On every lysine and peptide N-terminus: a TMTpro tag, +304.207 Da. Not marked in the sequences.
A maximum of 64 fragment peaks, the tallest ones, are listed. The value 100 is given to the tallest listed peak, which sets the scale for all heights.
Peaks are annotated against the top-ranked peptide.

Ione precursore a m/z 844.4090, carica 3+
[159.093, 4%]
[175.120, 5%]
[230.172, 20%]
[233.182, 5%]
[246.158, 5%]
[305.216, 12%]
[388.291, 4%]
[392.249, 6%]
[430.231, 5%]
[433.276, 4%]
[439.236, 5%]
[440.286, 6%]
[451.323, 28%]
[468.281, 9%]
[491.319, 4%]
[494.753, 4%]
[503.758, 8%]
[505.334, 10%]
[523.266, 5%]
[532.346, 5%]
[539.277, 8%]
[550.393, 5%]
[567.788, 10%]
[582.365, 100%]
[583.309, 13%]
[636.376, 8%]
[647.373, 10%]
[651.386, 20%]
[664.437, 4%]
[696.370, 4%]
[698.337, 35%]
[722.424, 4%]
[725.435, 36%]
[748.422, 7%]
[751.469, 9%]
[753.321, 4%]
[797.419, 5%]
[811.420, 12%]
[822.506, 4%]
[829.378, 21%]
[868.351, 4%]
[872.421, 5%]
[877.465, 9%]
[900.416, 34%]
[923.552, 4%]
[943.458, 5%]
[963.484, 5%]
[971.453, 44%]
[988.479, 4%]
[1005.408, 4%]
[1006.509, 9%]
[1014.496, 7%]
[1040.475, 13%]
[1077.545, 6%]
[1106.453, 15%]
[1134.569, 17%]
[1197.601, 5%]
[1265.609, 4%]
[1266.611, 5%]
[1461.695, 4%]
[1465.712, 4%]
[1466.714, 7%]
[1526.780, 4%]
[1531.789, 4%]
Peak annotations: 175.120 (y1); 305.216 (cleaved tag); 440.286 (a1); 468.281 (b1); 523.266 (y4); 696.370 (b3); 753.321 (y6); 797.419 (b4); 868.351 (y7); 1005.408 (y8)
Proposed peptide: YNNTISELSSLHDDDSNFR (prob. 0.90)
PTMs: only the fixed ones | Molecular formula: C101[13C]7H164N28[15N]2O40 | Monoisotopic mass: 2530.1897 Da | Error: +6.1 ppm | Backbone bonds with an ion: 8 of 18 | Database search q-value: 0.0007 | From protein: Immunoglobulin-like domain-containing receptor 2 (Ildr2, B5TVM2) | Species: Mus musculus | Neutral mass: 2530.205 Da | Order taken from the database: I5-L11, S16-F18

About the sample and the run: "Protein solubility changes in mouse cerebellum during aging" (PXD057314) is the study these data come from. Organism(s): Mus musculus. Recorded for this sample: run type: fraction series; material: cerebellum; fraction: 54. Digestion was done with trypsin. Measured on Orbitrap Exploris 480 (HCD).